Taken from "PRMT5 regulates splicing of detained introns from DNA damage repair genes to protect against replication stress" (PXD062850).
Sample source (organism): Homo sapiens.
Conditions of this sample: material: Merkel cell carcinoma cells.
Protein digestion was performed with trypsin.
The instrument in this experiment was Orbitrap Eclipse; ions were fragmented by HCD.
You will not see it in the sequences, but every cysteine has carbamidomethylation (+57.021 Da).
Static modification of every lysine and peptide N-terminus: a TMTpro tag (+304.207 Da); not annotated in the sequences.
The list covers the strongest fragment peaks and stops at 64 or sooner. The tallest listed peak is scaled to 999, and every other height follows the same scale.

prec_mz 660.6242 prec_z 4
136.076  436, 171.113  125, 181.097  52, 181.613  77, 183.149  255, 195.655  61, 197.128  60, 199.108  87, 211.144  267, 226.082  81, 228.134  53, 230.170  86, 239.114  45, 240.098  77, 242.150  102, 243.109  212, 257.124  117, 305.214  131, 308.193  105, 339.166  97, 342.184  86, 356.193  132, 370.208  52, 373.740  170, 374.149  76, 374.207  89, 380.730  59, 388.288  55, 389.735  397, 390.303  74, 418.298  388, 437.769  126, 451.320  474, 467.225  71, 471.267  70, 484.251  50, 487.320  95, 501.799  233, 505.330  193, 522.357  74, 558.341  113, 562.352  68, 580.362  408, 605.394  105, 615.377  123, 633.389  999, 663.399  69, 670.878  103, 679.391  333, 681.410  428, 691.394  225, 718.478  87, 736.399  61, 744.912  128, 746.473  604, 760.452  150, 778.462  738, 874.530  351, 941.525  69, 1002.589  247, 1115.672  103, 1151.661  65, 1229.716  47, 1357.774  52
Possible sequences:
#1 ISQIQQLNQMPLYPTEK (0.99)
Mods: only the fixed ones
Chemical formula: C106[13C]14H197N25[15N]4O34S
Theoretical neutral mass: 2638.4650 Da
Precursor error: +1.0 ppm
Explained intensity: 79%
Cleavages seen: 15 of 16
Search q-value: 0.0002
Protein match: RNA helicase aquarius (AQR, O60306)
Residues: 415-431
Organism: Homo sapiens
Annotated peaks: [(451.320, "y1"), (580.362, "y2"), (681.410, "y3"), (778.462, "y4"), (389.735, "y4 2+"), (941.525, "y5"), (471.267, "y5 2+"), (1151.661, "y7"), (418.298, "b1"), (505.330, "b2"), (633.389, "b3"), (746.473, "b4"), (874.530, "b5"), (1002.589, "b6"), (1115.672, "b7"), (1229.716, "b8"), (1357.774, "b9"), (562.352, "y2-H2O"), (663.399, "y3-H2O"), (760.452, "y4-H2O"), (380.730, "y4-H2O 2+"), (487.320, "b2-H2O"), (615.377, "b3-H2O"), (390.303, "a1"), (605.394, "a3"), (718.478, "a4"), (171.113, "int. PT-CO"), (181.097, "int. PT-H2O"), (183.149, "int. PL-CO"), (199.108, "int. PT"), (211.144, "int. PL"), (228.134, "int. LN"), (242.150, "int. QI"), (243.109, "int. NQ"), (257.124, "int. QQ"), (342.184, "int. MPL"), (356.193, "int. QLN"), (370.208, "int. QIQ"), (374.149, "int. NQM"), (374.207, "int. PLY"), (484.251, "int. QQLN"), (136.076, "imm Y"), (305.214, "intact tag")]